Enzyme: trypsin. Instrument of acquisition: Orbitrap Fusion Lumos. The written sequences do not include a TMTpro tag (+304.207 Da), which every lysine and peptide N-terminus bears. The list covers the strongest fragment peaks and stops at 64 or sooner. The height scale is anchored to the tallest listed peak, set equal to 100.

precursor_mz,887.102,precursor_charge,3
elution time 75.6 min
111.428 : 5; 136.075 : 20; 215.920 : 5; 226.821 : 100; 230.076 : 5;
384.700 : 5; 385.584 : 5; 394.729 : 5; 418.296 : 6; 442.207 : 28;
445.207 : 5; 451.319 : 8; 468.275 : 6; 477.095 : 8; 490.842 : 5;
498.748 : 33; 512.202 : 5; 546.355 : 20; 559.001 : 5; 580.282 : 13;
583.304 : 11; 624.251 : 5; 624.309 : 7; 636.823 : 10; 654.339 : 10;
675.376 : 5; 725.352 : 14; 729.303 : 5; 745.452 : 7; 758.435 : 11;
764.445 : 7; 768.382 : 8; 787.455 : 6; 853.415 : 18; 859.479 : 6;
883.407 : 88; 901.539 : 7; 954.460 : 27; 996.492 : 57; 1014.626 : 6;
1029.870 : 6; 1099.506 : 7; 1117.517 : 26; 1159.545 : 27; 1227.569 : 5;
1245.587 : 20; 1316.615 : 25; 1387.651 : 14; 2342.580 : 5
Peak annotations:
624.309  y5+
725.352  y6+
853.415  y7+
954.460  y8+
1117.517  y9+
1245.587  y10+
1316.615  y11+
1387.651  y12+
468.275  b1+
583.304  b2+
654.339  b3+
768.382  b4+
883.407  b5+
996.492  b6+
1159.545  b7+
1099.506  y9-H2O+
1227.569  y10-H2O+
230.076  int NN[+0.9840]
136.075  immonium Y
Ranking: {"YDANN[+0.9840]IYLAAQYTQTYNATR": "98%"}
Elemental formula: C112[13C]7H176N28[15N]2O39
Calculated mass: 2658.2887 Da
Explained intensity: 53%
Cleavages seen: 15 of 19
Neutral mass: 2658.284 Da